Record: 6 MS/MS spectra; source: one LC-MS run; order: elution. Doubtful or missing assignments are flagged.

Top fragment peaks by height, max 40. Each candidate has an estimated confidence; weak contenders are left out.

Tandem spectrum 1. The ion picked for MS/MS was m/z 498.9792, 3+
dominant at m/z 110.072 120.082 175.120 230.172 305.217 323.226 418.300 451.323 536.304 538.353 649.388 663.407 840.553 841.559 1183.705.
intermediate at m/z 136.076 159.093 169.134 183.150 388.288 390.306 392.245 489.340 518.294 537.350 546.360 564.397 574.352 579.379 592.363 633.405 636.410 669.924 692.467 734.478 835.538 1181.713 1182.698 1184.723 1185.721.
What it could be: {"(tmtpro)-SGSLPLGQK(tmtpro)": 0.90}
Mods: a TMTpro tag on the N-terminus and a TMTpro tag on K9 | Explained intensity: 27% | Backbone bonds with an ion: 6 of 8 | Protein: Ankyrin repeat and LEM domain-containing protein 2 (Ankle2, Q6P1H6) | Protein positions: 687-695
Peak annotations: 451.323 (y1); 579.379 (y2); 636.410 (y3); 392.245 (b1); 536.304 (b3); 649.388 (b4); 518.294 (b3-18); 305.217 (tag ion)

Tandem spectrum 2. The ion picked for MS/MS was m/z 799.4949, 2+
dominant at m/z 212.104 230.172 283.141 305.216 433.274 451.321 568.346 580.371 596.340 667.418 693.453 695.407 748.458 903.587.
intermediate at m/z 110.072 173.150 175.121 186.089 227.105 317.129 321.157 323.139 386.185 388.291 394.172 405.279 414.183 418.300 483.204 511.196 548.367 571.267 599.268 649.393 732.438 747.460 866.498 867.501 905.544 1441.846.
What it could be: {"(tmtpro)-QYVPIIEK(tmtpro)": 0.85, "other": 0.15}
Mods: a TMTpro tag on the N-terminus and a TMTpro tag on K8 | Explained intensity: 46% | Backbone bonds with an ion: 5 of 7 | Protein: Lanosterol 14-alpha demethylase (Cyp51a1, Q8K0C4) | Protein positions: 170-177
Peak annotations: 451.321 (y1); 693.453 (y3); 903.587 (y5); 433.274 (b1); 596.340 (b2); 695.407 (b3); 905.544 (b5); 405.279 (a1); 568.346 (a2); 667.418 (a3); 305.216 (tag ion)

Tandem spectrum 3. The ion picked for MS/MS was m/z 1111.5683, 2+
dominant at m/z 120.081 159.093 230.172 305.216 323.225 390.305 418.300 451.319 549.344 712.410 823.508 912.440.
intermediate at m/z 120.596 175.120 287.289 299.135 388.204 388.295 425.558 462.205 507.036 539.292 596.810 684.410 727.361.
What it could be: {"(tmtpro)-LMYPDDNMDMLQK(tmtpro)": 0.70, "other": 0.30}
Peak annotations: 451.319 (y1); 823.508 (y4); 418.300 (b1); 549.344 (b2); 712.410 (b3); 390.305 (a1); 684.410 (a3); 305.216 (tag ion)

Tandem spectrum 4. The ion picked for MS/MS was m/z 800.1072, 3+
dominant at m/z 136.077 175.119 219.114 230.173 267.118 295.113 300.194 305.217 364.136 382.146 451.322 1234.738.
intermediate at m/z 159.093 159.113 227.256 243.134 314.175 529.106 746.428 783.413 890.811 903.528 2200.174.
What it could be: no reliable match

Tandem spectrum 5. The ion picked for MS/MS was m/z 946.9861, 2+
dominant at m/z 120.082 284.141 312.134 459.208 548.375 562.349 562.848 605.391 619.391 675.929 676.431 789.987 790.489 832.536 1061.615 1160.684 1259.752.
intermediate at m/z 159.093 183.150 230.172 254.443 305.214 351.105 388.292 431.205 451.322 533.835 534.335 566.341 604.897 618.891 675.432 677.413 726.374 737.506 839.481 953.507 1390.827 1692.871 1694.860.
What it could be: no confident match

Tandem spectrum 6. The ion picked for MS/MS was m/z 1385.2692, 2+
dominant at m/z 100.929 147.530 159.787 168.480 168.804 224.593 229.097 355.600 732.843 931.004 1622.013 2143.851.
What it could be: {"(tmtpro)-AHHALEK(tmtpro)LIRDC(cam)NSNVQR": 0.60, "other": 0.40}
Peak annotations: 1622.013 (b9)

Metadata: The sample was obtained from Mus musculus. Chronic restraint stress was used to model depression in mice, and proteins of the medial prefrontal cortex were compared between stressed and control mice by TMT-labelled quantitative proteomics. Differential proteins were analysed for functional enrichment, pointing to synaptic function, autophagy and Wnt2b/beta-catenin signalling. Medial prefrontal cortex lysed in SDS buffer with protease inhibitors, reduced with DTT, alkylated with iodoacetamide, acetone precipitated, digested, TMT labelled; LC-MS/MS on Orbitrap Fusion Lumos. The sample: material: medial prefrontal cortex. Digestion: trypsin. Instrument = Orbitrap Fusion Lumos.